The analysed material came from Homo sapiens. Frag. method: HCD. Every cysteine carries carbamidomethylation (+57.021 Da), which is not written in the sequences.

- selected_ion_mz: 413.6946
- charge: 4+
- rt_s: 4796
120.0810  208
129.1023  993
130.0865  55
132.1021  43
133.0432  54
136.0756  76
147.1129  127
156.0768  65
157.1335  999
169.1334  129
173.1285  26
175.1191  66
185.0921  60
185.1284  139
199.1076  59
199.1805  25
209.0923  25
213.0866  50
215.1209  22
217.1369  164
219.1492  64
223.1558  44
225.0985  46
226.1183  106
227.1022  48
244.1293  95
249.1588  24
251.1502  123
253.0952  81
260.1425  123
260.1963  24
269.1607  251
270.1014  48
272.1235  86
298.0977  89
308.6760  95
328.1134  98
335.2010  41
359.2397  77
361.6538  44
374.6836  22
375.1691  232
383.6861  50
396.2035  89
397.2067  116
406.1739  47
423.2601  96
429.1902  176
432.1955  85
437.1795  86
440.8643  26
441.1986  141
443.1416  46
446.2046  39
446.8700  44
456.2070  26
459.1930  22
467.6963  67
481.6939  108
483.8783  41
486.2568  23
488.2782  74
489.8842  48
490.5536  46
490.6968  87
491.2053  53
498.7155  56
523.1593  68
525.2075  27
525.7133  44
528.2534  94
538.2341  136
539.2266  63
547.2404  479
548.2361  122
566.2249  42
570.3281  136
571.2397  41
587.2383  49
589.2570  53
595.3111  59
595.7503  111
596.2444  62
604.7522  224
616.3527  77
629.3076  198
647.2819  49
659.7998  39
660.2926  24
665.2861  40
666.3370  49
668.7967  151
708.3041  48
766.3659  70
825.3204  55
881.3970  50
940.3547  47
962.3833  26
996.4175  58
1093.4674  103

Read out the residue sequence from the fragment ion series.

Precursor m/z = 413.6946, charge = 4+, neutral mass = 1650.749 Da.

y ions: C-terminus first, starting mass water plus a proton (19.018):
y1 132.1021: +113.0843 = L/I
y2 269.1607: +137.0586 = H
y3 429.1902: +160.0295 = C(+57.02)
y4 528.2534: +99.0632 = V
y5 629.3076: +101.0542 = T
y6 766.3659: +137.0583 = H
y7 881.3970: +115.0311 = D
y8 996.4175: +115.0205 = D
y9 1093.4674: +97.0499 = P
Interval from the last y ion to the full peptide (MH+): 558.29 = unidentified residues

Partial sequence: <558.29>PDDHTVCHL. Leu and Ile weigh the same, so both are written L.

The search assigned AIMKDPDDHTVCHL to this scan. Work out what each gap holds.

AIMKD accounts for the 558.29 gap (calc. 558.284).
Calculated mass 1650.749 Da; observed 1650.749 Da.

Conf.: 99%
Interpreted peaks:
  132.1021 y1
  133.0432 Imm-C(cam)
  157.1335 a2
  185.1284 b2
  251.1502 y2-H2O
  269.1607 y2
  328.1134 int(DPD)
  374.6836 y6-H2O²⁺
  375.1691 int(MKD)
  383.6861 y6²⁺
  429.1902 y3
  432.1955 y7-H2O²⁺
  441.1986 y7²⁺
  443.1416 int(DPDD)
  446.2046 y11³⁺
  456.2070 int(KDPD)
  489.8842 y12³⁺
  498.7155 y8²⁺
  528.2534 y4
  538.2341 y9-H2O²⁺
  547.2404 y9²⁺
  595.7503 y10-H2O²⁺
  604.7522 y10²⁺
  629.3076 y5
  659.7998 y11-H2O²⁺
  660.2926 y11-NH3²⁺
  665.2861 int(PDDHTV)
  668.7967 y11²⁺
  766.3659 y6
  881.3970 y7
  996.4175 y8
  1093.4674 y9